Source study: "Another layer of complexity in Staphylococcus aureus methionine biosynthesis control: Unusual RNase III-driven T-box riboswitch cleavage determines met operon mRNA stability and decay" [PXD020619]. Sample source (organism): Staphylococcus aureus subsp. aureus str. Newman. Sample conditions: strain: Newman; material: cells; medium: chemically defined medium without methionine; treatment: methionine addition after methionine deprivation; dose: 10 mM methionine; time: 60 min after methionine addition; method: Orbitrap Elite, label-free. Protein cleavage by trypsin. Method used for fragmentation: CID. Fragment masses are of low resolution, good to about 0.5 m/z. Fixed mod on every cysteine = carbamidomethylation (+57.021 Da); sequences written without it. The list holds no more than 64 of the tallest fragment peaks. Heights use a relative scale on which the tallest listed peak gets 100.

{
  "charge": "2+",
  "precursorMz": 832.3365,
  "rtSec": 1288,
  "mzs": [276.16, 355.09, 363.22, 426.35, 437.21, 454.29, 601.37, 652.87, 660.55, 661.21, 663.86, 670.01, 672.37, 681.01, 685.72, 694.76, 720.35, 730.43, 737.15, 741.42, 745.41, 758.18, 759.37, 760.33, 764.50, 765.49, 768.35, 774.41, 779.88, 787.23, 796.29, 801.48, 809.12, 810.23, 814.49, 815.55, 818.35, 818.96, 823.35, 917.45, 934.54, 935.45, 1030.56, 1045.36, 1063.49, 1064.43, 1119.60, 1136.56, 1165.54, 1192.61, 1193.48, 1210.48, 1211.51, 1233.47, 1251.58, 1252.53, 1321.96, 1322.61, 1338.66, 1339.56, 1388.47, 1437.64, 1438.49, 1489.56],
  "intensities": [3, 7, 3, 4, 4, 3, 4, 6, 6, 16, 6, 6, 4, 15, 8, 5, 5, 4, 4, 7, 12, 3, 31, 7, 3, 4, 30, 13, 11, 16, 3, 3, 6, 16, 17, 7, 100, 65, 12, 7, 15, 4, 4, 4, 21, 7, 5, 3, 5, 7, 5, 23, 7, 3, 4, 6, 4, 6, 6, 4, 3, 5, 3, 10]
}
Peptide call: unassigned